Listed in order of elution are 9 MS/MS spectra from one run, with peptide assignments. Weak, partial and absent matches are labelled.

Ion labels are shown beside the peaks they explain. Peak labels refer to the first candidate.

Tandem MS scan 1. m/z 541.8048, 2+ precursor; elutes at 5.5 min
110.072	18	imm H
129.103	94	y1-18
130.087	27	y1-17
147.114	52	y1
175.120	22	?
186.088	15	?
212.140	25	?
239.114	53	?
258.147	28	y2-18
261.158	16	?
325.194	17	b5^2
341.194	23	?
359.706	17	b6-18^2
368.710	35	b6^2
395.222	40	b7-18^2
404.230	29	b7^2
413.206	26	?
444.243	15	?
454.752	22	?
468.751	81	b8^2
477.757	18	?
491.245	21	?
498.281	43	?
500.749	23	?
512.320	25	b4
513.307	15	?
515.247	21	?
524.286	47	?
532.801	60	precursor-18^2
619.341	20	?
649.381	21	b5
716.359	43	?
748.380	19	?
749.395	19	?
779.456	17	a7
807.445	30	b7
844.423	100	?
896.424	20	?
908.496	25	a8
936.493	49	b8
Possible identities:
#1 LRIEHSAEK (prob. 98%)
Bonds covered: 5 of 8

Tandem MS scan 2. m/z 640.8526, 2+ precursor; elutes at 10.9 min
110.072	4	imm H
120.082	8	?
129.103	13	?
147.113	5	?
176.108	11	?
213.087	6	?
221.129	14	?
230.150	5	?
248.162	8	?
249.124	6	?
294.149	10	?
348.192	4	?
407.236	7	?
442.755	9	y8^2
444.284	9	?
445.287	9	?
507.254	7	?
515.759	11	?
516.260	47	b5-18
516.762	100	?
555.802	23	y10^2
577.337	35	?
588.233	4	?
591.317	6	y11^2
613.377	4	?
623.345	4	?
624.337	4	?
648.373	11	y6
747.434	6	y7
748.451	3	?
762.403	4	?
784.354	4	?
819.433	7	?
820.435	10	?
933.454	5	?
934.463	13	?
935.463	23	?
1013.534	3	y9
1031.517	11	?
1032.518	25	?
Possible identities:
#1 VAPEHVSSSVLR (prob. 99%)
Bonds covered: 6 of 11

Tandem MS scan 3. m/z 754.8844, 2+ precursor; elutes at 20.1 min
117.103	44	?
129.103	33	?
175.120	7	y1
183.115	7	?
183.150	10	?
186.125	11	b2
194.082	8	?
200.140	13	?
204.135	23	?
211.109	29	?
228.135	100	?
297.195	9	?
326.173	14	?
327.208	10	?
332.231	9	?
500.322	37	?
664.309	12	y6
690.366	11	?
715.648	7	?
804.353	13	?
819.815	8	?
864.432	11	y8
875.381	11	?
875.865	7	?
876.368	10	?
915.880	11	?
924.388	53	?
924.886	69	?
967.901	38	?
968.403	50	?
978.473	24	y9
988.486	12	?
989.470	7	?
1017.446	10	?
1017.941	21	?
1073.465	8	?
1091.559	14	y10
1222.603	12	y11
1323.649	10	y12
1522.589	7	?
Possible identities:
#1 GKTMLNSISMEAAR (prob. 90%)
Bonds covered: 7 of 13

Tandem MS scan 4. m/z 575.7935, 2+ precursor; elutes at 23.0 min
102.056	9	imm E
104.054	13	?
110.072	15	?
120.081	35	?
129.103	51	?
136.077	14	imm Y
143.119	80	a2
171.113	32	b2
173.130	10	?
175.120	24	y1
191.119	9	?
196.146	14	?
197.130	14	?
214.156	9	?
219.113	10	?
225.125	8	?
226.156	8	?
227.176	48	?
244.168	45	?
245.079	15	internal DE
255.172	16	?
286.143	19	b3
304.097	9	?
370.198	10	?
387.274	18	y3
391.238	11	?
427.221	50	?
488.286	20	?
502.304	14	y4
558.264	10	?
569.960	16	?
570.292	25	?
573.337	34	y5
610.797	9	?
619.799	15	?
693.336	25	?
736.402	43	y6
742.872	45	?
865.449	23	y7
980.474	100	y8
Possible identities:
#1 AVDEYADVLR (prob. 99%)
Bonds covered: 7 of 9

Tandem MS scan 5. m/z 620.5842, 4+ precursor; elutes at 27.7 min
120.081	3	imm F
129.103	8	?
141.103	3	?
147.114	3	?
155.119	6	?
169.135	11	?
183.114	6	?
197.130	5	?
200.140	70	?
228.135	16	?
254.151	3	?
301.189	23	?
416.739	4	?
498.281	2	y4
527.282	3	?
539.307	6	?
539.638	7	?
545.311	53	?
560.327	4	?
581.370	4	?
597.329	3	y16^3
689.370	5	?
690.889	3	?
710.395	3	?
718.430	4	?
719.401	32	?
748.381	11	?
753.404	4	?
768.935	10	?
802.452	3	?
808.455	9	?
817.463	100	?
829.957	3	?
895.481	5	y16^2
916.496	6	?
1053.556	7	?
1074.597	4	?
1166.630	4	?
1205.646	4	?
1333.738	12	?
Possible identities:
#1 VSQLFDPTLREVPAEAEVVSHR (prob. 60%)
#2 none of these (prob. 40%)
Probable co-eluting peptide: NIPVGTLLHNIEMKPGK/3 at m/z 621.02, with 147.11 = y1; 228.14 = b2; 301.19 = y3; 689.37 = y6; 802.45 = y7; 916.50 = y8; 1053.56 = y9; 1166.63 = y10

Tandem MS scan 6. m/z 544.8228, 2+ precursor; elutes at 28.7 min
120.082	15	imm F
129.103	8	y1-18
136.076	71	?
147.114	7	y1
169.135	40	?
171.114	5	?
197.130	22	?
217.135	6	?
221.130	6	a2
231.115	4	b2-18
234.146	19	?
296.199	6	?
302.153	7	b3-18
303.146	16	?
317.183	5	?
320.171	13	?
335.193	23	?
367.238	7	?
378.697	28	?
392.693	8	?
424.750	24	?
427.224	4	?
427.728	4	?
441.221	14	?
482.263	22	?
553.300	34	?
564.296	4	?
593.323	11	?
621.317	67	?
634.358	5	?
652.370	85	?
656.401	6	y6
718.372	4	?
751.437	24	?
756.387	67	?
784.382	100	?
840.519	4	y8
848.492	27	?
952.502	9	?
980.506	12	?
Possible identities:
#1 FTALGPLLEK (prob. 90%)
Bonds covered: 3 of 9
Probable co-eluting peptide: YRPFGYPVVAFTSK/3 at m/z 544.63, with 234.15 = y2; 320.17 = b2; 335.19 = y3; 482.26 = y4; 553.30 = y5; 564.30 = b4; 621.32 = b5; 652.37 = y6; 751.44 = y7; 784.38 = b6; 848.49 = y8

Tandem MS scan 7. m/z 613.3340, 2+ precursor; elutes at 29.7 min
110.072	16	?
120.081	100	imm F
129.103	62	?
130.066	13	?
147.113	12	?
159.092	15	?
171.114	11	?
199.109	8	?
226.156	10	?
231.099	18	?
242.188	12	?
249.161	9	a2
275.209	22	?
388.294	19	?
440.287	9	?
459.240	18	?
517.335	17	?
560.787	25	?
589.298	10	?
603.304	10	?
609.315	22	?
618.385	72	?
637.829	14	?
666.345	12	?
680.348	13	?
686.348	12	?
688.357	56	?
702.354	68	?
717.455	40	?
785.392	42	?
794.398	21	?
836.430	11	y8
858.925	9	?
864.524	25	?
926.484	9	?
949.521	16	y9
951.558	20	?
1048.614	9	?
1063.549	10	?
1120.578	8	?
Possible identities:
#1 IYLGESAFGIR (prob. 60%)
#2 none of these (prob. 40%)
Probable co-eluting peptide: TPKLDELEHGPWPSFVTEIKK/4 at m/z 613.58, with 147.11 = y1; 199.11 = b2; 275.21 = y2; 388.29 = y3; 440.29 = b4; 517.34 = y4; 618.39 = y5; 717.46 = y6; 864.52 = y7; 926.48 = b8; 1063.55 = b9

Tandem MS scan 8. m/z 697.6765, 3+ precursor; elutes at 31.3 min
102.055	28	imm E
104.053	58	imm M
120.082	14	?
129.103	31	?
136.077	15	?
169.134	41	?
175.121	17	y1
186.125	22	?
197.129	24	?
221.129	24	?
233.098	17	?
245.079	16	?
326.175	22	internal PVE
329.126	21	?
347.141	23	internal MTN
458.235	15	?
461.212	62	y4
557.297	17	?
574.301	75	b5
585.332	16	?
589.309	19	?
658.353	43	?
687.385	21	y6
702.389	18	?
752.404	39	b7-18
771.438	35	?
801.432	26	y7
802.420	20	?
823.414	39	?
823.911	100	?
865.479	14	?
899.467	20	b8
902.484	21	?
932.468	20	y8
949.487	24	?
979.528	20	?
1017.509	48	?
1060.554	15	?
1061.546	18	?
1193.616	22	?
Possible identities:
#1 KMTNVPVEMEMNLLGNDR (prob. 90%)
Bonds covered: 7 of 17

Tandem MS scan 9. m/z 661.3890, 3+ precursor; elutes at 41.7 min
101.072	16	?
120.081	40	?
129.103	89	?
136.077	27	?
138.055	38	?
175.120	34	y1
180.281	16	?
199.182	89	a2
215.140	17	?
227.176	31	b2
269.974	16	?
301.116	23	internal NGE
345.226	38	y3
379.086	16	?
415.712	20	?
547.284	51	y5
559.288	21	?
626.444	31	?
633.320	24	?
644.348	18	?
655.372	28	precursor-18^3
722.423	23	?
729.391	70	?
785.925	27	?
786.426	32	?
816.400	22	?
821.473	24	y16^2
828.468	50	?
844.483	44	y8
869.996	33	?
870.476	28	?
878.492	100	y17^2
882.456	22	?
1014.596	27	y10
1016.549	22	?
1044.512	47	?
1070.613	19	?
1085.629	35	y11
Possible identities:
#1 LINGELEKAGIALLSDGLR (prob. 90%)
Bonds covered: 8 of 18

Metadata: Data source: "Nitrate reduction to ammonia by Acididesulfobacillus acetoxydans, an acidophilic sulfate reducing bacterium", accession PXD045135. Organism: Acididesulfobacillus acetoxydans. Protease: trypsin. Note that the data were acquired on Orbitrap Exploris 480 with HCD fragmentation.